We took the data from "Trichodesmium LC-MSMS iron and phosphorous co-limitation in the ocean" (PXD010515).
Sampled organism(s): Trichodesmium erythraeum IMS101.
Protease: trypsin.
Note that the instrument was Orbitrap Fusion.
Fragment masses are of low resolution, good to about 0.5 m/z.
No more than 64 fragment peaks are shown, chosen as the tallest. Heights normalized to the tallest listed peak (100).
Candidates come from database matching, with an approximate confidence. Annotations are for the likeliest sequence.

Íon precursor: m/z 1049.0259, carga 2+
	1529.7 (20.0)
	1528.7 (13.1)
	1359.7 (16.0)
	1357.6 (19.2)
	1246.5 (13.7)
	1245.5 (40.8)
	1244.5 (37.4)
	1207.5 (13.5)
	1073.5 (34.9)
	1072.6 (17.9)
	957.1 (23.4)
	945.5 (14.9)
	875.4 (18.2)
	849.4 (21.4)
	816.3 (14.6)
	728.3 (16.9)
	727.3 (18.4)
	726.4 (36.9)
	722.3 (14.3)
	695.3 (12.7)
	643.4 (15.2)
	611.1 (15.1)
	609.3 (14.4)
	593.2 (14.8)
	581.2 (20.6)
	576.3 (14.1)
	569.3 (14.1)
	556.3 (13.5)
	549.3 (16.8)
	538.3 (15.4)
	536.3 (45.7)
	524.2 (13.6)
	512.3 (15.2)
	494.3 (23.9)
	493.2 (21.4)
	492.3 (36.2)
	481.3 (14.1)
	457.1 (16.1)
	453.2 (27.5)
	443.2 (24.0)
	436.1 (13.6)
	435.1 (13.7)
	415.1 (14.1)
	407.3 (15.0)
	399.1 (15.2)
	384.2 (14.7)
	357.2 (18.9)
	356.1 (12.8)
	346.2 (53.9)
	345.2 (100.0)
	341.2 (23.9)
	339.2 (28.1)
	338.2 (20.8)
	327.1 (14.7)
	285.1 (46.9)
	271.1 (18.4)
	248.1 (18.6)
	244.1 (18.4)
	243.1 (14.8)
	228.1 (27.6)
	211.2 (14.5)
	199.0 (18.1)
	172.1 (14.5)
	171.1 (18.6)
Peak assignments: y2 +TK (248.1), y3 +P (345.2), y4 +F (492.3), y6 +SF (726.4), y10 (1072.6), y12 +GD (1244.5), y13 +L (1357.6), y15 +GN (1528.7), b2 +IN (228.1), b3 +G (285.1), b4 +V (384.2), b6 +NA (569.3), y3-H2O (327.1), b2-NH3 (211.2), b5-NH3 (481.3), b7-NH3 (609.3), b8-H2O (722.3), b14-NH3 (1207.5), a4 (356.1), y6 13C (727.3)
Top candidate: INGVNAGNLGDGAAFSFFPTK (99%)
Modifications: none; Precursor error: +2.2 ppm; Explained intensity: 36%; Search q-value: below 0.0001; From protein: DegT/DnrJ/EryC1/StrS aminotransferase (Tery_4955, Q10V55); Residues: 175-195; Protein's organism: Trichodesmium erythraeum; Neutral mass: 2096.037 Da; Residues whose order the peaks leave open: I1-N2, N5-A6, G7-N8, G10-D11, G12-F15, S16-F17, T20-K21